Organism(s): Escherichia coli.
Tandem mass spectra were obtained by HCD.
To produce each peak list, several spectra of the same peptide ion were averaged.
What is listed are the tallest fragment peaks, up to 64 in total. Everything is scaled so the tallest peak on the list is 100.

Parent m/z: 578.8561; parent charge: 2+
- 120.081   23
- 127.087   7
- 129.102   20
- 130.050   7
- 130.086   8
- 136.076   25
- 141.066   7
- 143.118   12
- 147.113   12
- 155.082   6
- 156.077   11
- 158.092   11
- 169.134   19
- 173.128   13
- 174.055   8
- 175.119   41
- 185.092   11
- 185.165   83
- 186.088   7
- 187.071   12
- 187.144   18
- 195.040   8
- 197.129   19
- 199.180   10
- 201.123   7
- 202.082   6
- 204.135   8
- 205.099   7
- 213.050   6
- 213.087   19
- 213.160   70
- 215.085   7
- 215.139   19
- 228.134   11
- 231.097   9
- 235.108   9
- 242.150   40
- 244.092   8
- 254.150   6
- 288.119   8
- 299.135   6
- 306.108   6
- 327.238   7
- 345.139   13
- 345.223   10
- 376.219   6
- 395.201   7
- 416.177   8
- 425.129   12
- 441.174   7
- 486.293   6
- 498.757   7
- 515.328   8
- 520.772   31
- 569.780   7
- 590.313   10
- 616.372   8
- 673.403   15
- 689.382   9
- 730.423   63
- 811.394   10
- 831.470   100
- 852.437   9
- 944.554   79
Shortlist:
1) IVITGGTGLIGR (very strong, 99%)
Modifications: none; Elemental formula: C51H93N15O15; Protein: Epimerase family protein YfcH (yfcH, P77775); Protein positions: 3-14; Protein's organism: Escherichia coli
Assigned peaks: [(831.470, "y9"), (185.165, "a2"), (944.554, "y10"), (213.160, "b2"), (730.423, "y8"), (175.119, "y1"), (215.139, "int. IT"), (197.129, "int. IT-H2O"), (187.144, "int. IT-CO"), (673.403, "y7"), (158.092, "y1-NH3"), (345.223, "y3"), (616.372, "y6"), (515.328, "y5")]